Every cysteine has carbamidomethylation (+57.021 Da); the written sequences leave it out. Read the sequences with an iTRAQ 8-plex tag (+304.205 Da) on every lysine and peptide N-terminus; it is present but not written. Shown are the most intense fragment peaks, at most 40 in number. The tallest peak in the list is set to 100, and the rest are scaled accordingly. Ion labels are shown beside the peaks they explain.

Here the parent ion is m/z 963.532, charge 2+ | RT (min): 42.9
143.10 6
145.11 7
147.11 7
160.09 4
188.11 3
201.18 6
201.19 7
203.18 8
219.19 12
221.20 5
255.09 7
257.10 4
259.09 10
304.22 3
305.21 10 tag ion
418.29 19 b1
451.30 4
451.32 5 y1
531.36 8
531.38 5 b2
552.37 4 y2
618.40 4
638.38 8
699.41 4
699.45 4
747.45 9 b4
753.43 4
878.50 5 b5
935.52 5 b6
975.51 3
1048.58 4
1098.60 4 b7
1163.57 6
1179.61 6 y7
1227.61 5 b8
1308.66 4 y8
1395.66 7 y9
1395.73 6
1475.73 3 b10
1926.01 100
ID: ILSEMGYEFTK 0.99
Modifications: only the fixed ones | Molecular formula: C74[13C]14H140N18[15N]2O25S | Monoisotopic mass: 1925.0430 Da | Share of listed intensity explained: 27% | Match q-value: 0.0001 | Residues whose order the peaks leave open: none

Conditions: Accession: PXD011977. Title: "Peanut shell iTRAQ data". The sample was prepared from Arachis hypogaea. Sample details: run type: fraction series; material: shell; extract: high-pH reversed-phase peptide fraction; itraq channels: mixed treatment conditions. Cleaved with trypsin. Mass spectrometer used: TripleTOF 5600.